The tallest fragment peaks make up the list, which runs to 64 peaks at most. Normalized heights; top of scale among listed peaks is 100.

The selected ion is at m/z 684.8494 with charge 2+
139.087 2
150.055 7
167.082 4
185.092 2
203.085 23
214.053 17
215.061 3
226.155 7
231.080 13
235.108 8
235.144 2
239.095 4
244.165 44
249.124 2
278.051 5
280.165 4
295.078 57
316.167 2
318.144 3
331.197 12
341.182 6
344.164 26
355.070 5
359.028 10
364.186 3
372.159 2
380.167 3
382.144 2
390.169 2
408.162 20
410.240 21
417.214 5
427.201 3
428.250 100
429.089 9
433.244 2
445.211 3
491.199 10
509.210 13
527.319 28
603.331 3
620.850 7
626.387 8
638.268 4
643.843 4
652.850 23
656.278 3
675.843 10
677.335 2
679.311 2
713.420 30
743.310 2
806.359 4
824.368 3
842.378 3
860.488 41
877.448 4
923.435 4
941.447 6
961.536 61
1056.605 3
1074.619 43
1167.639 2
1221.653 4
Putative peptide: M[+15.9949]M[+15.9949]LTFSVVPSPK - high, 99%
Modified residues: oxidation on M1 and oxidation on M2
Precursor mass error: +1.0 ppm
Fragment assignments: y4 (428.250), y9 (961.536), b2 (295.078), y2 (244.165), y10 (1074.619), y8 (860.488), y7 (713.420), y5 (527.319), b3-CH4SO (344.164), p-CH4SO^2+ (652.850), y4-H2O (410.240), b3 (408.162), b4 (509.210), b2-CH4SO (231.080), y3 (331.197), p-H2O^2+ (675.843), b4-H2O (491.199), y6 (626.387), int. FS (235.108), y2-H2O (226.155), b8 (941.447), y11 (1221.653), b8-CH4SO (877.448), b5-H2O (638.268), int. PS-H2O (167.082), b8-H2O (923.435), y10-H2O (1056.605), b4-CH4SO (445.211), a3 (380.167), b5 (656.278), b7-H2O (824.368), b7 (842.378), int. FSVV (433.244), int. PS (185.092), b6-CH4SO (679.311), int. TF (249.124), b6 (743.310)

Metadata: Taxonomy: Chlamydomonas reinhardtii. Digested with trypsin. Run on Orbitrap Fusion.